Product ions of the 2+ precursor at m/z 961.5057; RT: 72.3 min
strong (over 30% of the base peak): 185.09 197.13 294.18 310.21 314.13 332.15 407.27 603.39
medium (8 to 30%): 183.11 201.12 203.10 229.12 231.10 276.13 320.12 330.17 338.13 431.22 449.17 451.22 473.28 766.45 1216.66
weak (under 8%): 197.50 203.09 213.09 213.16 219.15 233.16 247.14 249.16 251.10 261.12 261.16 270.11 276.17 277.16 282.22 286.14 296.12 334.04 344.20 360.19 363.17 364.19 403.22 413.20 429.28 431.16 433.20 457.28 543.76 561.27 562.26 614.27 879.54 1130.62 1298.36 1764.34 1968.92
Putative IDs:
1) TTEVFQSSYLYPVIFK (firm)
Modifications: none
Error: +5.0 ppm
Matched intensity: 89%
From protein: Uncharacterized protein (LMXM_31_3010, E9B384)
Protein positions: 278-293
Species: Leishmania mexicana
Observed mass: 1920.997 Da
Residues the ladder does not order: F5-Q6, S7-Y9, P12-V13, F15-K16
Ions assigned: 294.18: y2, 407.27: y3, 603.39: y5, 766.45: y6, 879.54: y7, 1216.66: y10, 203.10: b2, 332.15: b3, 431.22: b4, 276.17: y2-H2O, 277.16: y2-NH3, 185.09: b2-H2O, 314.13: b3-H2O, 413.20: b4-H2O, 403.22: a4, 197.13: internal PV, 201.12: internal EV-CO, 213.09: internal TE-H2O, 213.16: internal VI, 219.15: internal VF-CO, 229.12: internal EV, 231.10: internal TE, 233.16: internal IF-CO, 247.14: internal VF, 251.10: internal SY, 261.12: internal YP, 261.16: internal IF, 276.13: internal FQ, 310.21: internal PVI, 320.12: internal SSY-H2O, 330.17: internal TEV, 338.13: internal SSY, 360.19: internal YPV, 363.17: internal FQS, 364.19: internal SYL, 451.22: internal SSYL, 457.28: internal PVIF, 473.28: internal LYPV

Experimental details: Species sampled: Leishmania mexicana MHOM/GT/2001/U1103. Conditions of this sample: strain: MHOM/GT/2001/U1103 Cas9 T7; material: flagellar skeletons (axonemes) of promastigotes; genotype: parental (Cas9 T7); extract: detergent- and salt-insoluble flagellar skeleton fraction. The peptides result from digestion with trypsin. Instrument used: Q Exactive. Fragmentation used: HCD.